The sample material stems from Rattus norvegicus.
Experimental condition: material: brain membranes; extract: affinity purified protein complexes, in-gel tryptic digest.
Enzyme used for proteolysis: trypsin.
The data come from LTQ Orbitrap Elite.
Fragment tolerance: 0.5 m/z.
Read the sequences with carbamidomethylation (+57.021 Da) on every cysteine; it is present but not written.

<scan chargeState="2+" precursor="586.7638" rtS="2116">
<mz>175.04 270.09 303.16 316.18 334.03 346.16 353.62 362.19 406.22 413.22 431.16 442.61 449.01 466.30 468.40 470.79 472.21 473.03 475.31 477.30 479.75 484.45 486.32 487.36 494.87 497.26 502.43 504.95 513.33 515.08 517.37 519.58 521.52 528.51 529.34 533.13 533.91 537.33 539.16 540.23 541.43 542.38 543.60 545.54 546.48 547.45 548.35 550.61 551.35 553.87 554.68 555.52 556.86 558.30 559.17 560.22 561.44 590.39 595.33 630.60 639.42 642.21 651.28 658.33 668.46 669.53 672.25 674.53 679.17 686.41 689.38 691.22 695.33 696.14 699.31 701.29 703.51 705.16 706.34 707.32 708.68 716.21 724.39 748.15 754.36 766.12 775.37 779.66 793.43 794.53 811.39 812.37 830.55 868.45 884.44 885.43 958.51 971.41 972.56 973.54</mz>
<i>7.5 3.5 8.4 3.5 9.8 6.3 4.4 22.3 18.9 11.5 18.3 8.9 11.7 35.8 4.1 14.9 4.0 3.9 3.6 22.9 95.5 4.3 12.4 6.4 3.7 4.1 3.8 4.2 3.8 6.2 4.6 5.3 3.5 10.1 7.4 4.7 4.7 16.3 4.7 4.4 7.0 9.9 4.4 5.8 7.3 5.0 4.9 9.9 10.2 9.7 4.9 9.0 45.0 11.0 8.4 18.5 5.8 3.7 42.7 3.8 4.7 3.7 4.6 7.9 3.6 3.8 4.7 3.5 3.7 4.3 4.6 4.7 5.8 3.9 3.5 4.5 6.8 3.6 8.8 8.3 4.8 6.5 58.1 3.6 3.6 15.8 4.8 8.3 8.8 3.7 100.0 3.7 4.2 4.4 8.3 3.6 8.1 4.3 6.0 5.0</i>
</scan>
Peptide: (+27.99)-ADFSEEYKR, probable
Modified residues: formylation on the N-terminus; Chemical formula: C51H73N13O19; Precursor error: -1.3 ppm; Explained intensity: 49%; Bonds covered: 8 of 8; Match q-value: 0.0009; From protein: 2',3'-cyclic-nucleotide 3'-phosphodiesterase (Cnp, P13233); Protein positions: 94-102; Protein's organism: Rattus norvegicus; Order not fixed by the main ion series: none
Peak labels: y1 175.04, y2 303.16, a3 334.03, b3 362.19, y6^2 406.22, b4-H2O 431.16, y3 466.30, y7-H2O^2 470.79, y7^2 479.75, y8^2 537.33, b5-H2O 560.22, y4 595.33, y5-H2O 706.34, y5 724.39, y6-H2O 793.43, y6-H2O iso1 794.53, y6 811.39, y6 iso1 812.37, y7 958.51